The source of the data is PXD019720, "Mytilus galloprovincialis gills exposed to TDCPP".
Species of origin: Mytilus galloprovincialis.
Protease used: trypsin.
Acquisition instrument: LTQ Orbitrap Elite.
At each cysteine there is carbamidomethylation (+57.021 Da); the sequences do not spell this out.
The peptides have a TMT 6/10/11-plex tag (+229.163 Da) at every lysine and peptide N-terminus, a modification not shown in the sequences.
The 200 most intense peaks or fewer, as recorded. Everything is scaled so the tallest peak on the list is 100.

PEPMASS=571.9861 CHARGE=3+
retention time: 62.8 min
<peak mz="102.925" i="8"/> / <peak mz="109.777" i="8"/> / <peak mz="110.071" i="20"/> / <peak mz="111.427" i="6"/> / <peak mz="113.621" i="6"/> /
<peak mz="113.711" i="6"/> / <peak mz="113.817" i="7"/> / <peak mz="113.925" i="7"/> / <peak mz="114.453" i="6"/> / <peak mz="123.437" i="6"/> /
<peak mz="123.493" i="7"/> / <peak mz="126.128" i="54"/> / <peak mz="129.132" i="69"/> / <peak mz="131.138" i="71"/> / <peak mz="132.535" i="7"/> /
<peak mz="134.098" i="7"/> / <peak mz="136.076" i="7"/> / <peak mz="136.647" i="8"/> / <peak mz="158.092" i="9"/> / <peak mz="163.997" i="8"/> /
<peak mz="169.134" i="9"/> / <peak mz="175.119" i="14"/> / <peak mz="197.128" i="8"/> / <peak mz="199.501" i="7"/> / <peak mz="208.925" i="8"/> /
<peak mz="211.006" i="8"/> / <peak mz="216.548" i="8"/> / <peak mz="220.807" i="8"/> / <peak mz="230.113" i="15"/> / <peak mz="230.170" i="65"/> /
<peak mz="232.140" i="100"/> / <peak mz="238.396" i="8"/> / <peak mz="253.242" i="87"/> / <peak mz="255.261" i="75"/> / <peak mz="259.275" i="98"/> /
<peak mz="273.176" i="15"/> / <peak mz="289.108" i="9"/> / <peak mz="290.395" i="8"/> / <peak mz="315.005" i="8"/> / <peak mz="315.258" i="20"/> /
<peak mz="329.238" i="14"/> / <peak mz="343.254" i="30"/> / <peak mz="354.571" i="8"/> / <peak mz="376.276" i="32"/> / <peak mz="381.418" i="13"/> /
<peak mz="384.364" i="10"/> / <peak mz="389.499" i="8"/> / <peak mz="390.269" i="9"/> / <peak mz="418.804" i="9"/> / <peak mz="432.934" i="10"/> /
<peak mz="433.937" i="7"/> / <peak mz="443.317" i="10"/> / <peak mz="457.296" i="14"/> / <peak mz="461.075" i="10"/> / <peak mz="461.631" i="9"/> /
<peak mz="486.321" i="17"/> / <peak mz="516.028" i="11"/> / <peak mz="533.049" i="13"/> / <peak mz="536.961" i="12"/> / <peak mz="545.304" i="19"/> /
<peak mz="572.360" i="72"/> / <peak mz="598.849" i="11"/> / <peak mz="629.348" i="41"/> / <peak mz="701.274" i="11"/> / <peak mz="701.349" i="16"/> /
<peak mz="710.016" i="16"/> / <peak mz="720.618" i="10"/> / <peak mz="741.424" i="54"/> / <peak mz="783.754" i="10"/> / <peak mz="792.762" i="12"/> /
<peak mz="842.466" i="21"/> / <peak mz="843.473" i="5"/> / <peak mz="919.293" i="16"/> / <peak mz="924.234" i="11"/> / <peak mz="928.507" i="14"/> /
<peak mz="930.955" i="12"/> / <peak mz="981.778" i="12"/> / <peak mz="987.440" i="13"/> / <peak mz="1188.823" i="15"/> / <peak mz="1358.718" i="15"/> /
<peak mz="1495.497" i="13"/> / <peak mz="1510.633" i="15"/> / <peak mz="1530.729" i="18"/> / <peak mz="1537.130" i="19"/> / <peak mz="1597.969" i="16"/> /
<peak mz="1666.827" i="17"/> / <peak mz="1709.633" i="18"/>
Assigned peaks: 232.140 y2, 131.138 reporter, 129.132 reporter, 230.170 intact tag, 126.128 reporter, 741.424 y7, 629.348 b4, 842.466 y8, 545.304 y5, 486.321 a3, 457.296 b2, 329.238 b1, 175.119 y1, 158.092 y1-NH3, 843.473 y8 isotope
Leading candidate: VQGDSRTPVVVDGR, confident
PTMs: only the fixed ones
Theoretical neutral mass: 1712.9372 Da
Protein: Collagen, type VI, alpha (MGAL_10B022863, A0A8B6H779)